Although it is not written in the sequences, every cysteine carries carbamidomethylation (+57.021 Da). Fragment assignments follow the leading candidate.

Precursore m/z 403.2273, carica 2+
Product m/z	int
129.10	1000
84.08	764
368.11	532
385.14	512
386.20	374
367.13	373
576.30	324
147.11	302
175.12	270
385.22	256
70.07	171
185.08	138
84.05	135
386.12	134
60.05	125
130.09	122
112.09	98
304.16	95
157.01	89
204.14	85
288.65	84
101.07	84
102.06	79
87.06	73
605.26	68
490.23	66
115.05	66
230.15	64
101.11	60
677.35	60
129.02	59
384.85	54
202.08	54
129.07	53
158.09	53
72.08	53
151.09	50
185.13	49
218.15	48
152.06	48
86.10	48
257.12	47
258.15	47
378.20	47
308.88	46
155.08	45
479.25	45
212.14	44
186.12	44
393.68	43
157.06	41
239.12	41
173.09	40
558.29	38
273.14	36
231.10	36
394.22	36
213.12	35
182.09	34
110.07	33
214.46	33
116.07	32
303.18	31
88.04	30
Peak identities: {"147.11": "y1 +K", "204.14": "y2 +G", "378.20": "y4 +SS", "479.25": "y5 +T", "576.30": "y6 +P", "288.65": "y6^2", "677.35": "y7 +T", "230.15": "b2 +KT", "258.15": "b5^2 +PTS", "129.10": "y1-H2O", "130.09": "y1-NH3", "186.12": "y2-H2O", "558.29": "y6-H2O", "212.14": "b2-H2O", "213.12": "b2-NH3", "101.11": "a1", "394.22": "precursor-H2O^2", "60.05": "Imm-S", "70.07": "Imm-P", "84.08": "Imm-K-NH3"}
Leading candidate: KTPTSSGK
Estimated confidence: fairly high
Explained intensity: 43% | Bonds covered: 7 of 7 | Source protein: DNA topoisomerase 2-beta (TOP2B, Q02880) | Species: Homo sapiens | Observed mass: 804.440 Da | Stretches of unproven order: none

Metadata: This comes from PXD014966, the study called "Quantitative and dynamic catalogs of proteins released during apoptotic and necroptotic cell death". The sample comes from Homo sapiens. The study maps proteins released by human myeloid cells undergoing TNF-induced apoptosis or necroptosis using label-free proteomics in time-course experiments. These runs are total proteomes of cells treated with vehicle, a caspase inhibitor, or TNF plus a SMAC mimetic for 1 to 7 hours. Recorded for this sample: time: 7 h; method: label-free. The sample was digested using trypsin. Fragmentation was carried out by HCD.